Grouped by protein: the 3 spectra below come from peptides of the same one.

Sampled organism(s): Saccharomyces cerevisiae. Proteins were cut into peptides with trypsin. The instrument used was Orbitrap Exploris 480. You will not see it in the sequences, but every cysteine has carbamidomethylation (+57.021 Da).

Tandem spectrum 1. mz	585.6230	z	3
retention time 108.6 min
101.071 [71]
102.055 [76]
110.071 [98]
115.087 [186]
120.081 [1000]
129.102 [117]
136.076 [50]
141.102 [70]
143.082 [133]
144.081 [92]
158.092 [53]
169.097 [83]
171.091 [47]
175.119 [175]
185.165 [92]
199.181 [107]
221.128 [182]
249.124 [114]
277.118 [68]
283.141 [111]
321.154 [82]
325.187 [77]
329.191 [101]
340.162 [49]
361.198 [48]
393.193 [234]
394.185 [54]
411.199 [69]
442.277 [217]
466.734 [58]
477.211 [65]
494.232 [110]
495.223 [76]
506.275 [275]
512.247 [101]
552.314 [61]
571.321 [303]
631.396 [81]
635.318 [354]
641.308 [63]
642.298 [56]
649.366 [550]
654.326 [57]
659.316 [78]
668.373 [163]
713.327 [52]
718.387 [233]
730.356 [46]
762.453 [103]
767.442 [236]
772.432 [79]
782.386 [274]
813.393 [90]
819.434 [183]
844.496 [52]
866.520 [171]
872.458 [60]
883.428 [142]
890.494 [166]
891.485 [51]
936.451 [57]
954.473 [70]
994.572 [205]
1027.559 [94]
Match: AAPANGATFATFELAM(+15.99)R
P(correct): 0.99
Annotation:
m/z 102.055: imm E
m/z 115.087: a2
m/z 120.081: imm F
m/z 143.082: b2
m/z 158.092: y1-17
m/z 175.119: y1
m/z 283.141: internal PAN
m/z 329.191: y3-64
m/z 340.162: internal PANG
m/z 393.193: y3
m/z 411.199: internal PANGA
m/z 442.277: y4-64
m/z 506.275: y4
m/z 512.247: internal PANGAT
m/z 571.321: y5-64
m/z 635.318: y5
m/z 654.326: b8
m/z 718.387: y6-64
m/z 782.386: y6
m/z 819.434: y7-64
m/z 883.428: y7
m/z 936.451: y8-18
m/z 954.473: y8

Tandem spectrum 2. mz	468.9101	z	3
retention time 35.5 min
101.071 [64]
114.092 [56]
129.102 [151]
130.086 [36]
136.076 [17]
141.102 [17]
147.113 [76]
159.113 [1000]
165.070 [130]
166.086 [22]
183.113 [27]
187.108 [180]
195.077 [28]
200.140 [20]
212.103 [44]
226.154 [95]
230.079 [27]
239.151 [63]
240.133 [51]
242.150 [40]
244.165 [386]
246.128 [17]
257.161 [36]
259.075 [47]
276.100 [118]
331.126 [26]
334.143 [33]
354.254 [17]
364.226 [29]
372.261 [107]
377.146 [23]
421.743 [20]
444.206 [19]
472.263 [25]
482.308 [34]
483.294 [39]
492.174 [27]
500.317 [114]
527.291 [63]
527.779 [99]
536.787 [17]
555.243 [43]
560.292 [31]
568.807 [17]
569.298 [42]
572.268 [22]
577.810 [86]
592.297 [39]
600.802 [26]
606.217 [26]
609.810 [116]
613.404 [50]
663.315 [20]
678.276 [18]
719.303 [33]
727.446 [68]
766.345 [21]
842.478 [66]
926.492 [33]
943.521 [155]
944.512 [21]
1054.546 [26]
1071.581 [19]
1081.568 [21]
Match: SVM(+15.99)QTDNLQKPK
P(correct): 0.99
Annotation:
m/z 101.071: imm Q
m/z 129.102: y1-18
m/z 130.086: y1-17
m/z 147.113: y1
m/z 159.113: a2
m/z 187.108: b2
m/z 226.154: y2-18
m/z 230.079: internal DN
m/z 242.150: y4-17(2+)
m/z 244.165: y2
m/z 257.161: internal QK
m/z 276.100: internal M(+15.99)Q
m/z 331.126: internal TDN
m/z 334.143: b3
m/z 364.226: y6(2+)
m/z 372.261: y3
m/z 377.146: internal M(+15.99)QT
m/z 421.743: y7(2+)
m/z 444.206: internal TDNL
m/z 472.263: y8(2+)
m/z 482.308: y4-18
m/z 483.294: y4-17
m/z 492.174: internal M(+15.99)QTD
m/z 500.317: y4
m/z 527.291: y9-18(2+)
m/z 527.779: y9-17(2+)
m/z 577.810: y10-64(2+)
m/z 600.802: y10-18(2+)
m/z 609.810: y10(2+)
m/z 613.404: y5
m/z 678.276: b6
m/z 727.446: y6
m/z 842.478: y7
m/z 926.492: y8-17
m/z 943.521: y8
m/z 1054.546: y9-17
m/z 1071.581: y9

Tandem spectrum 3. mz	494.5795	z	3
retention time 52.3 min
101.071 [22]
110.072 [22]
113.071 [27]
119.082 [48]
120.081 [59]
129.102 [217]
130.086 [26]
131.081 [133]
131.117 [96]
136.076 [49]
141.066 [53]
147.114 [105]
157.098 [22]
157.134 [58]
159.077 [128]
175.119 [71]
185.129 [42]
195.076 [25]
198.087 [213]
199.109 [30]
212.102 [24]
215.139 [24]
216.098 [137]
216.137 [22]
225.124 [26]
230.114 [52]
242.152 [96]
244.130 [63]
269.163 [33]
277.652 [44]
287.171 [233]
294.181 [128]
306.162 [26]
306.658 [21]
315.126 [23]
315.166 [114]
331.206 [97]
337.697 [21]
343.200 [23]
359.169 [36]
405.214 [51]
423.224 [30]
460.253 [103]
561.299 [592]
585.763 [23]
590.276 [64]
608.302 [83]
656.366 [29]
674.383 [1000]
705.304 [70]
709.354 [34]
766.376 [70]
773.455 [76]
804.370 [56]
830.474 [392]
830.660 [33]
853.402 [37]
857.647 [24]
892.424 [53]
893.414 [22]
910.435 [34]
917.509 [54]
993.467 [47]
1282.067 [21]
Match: LQTQTGSGTNAEFK
P(correct): 0.99
Annotation:
m/z 101.071: imm Q
m/z 120.081: imm F
m/z 129.102: y1-18
m/z 130.086: y1-17
m/z 147.114: y1
m/z 225.124: b2-17
m/z 242.152: b2
m/z 294.181: y2
m/z 343.200: b3
m/z 405.214: y3-18
m/z 423.224: y3
m/z 608.302: y5
m/z 709.354: y6
m/z 766.376: y7
m/z 853.402: y8
m/z 892.424: y9-18
m/z 893.414: y9-17
m/z 910.435: y9
m/z 993.467: y10-18

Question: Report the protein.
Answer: Mitochondrial glycine transporter YMC1 (YMC1, P32331).

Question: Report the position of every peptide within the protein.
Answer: LQTQTGSGTNAEFK (148-161), SVMQTDNLQKPK (245-256), AAPANGATFATFELAMR (288-304).

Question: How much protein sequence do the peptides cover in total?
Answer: Covered: 43 of 307 residues = 14%.